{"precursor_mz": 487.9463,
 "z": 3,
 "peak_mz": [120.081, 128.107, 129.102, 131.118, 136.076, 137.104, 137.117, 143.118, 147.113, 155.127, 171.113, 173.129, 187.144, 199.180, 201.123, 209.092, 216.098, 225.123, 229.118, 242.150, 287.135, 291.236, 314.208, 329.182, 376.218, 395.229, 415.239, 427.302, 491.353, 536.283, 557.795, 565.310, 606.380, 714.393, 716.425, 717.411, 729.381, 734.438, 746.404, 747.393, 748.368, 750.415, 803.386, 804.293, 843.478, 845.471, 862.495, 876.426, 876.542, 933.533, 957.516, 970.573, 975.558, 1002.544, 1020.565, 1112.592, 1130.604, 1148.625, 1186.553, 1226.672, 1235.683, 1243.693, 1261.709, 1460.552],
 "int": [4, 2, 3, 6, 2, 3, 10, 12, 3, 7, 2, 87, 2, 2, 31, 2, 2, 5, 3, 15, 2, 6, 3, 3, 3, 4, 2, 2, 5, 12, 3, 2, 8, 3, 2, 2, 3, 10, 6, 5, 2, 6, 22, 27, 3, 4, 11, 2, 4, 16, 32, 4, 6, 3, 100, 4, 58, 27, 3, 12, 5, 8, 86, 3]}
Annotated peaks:
y1-H2O+	137.12
y1+	155.13
a2+	173.13
b2+	201.12
int(QS)	216.10
int(IQ)	242.15
int(QSA)	287.14
y2+	291.24
b3+	314.21
int(IQS)	329.18
y4+	491.35
y5+	606.38
y6-H2O+	716.43
y6-NH3+	717.41
y6+	734.44
y7-NH3+	845.47
y7+	862.50
y8+	933.53
y9+	1020.57
y10+	1148.63
y11-H2O+	1243.69
y11+	1261.71
Sequence: SIIQSAQQDSIK(+8)K(+8)
Certainty: very strong
Modified residues: a heavy SILAC label on K12 and a heavy SILAC label on K13
Monoisotopic mass: 1460.8170 Da
Precursor error: +0.1 ppm
Explained intensity: 60%
Bond coverage: 10 of 12
From protein: Stalled ribosome sensor GCN1 (GCN1, Q92616)
Protein positions: 777-789
Protein's organism: Homo sapiens

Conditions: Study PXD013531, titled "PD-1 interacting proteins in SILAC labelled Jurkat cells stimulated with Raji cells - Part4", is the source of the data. The sample comes from Homo sapiens. The study identifies proteins that interact with PD-1 in Jurkat T cells expressing Twin-Strep-tagged PD-1 after contact with SILAC heavy-labelled Raji B cells, expressing or lacking PD-L1, that present the superantigen SEE. Cells were analysed before stimulation and after 2 min of stimulation, in three independent replicates. Jurkat-PD-1-OST cells mixed with SILAC heavy (Lys8/Arg10) Raji cells plus SEE, lysed in n-dodecyl-β-maltoside, Strep-Tactin affinity purification, trypsin digestion; Orbitrap Fusion Lumos HCD data-dependent acquisition. The sample: strain: Jurkat T cells with heavy-labelled Raji B cells; material: PD-1-OST affinity-purified complexes from cell lysate; extract: Strep-Tactin affinity purification. Enzyme: trypsin. What were the spectra measured on? Orbitrap Fusion Lumos. Fragments with a clear isotope pattern were recalculated as singly charged ions.